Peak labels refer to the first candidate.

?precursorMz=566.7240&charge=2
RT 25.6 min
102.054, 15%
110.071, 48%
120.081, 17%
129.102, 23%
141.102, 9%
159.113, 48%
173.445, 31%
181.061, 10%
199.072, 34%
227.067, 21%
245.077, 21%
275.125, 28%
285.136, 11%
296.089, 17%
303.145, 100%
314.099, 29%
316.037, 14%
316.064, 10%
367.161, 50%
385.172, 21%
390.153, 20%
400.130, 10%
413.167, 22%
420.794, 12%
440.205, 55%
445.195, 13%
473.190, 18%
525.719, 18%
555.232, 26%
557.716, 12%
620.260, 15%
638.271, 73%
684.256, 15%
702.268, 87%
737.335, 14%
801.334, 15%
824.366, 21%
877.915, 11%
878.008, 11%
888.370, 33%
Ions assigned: 303.145 -> y2 +HF | 440.205 -> y3 +H | 555.232 -> y4 +D | 702.268 -> y5 +M[Oxidation] | 801.334 -> y6 +V | 888.370 -> y7 +S | 245.077 -> b2 +ED | 285.136 -> y2-H2O | 638.271 -> y5-CH4SO | 684.256 -> y5-H2O | 737.335 -> y6-CH4SO | 824.366 -> y7-CH4SO | 227.067 -> b2-H2O | 314.099 -> b3-H2O | 413.167 -> b4-H2O | 102.054 -> a1 | 557.716 -> parent-H2O^2 | 275.125 -> int(HH) | 390.153 -> int(DHH) | 400.130 -> int(M[Oxidation]DH) | 110.071 -> immonium H | 120.081 -> immonium F
Leading candidate: EDSVM[Oxidation]DHHF - very high
PTMs: oxidation on M5
Monoisotopic mass: 1131.4291 Da
Bond coverage: 6 of 8
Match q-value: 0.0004
Taxon: Homo sapiens
Observed mass: 1131.433 Da

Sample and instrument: The sample derives from Homo sapiens. Prep note: protease digestion skipped. Acquisition was done on Orbitrap Fusion.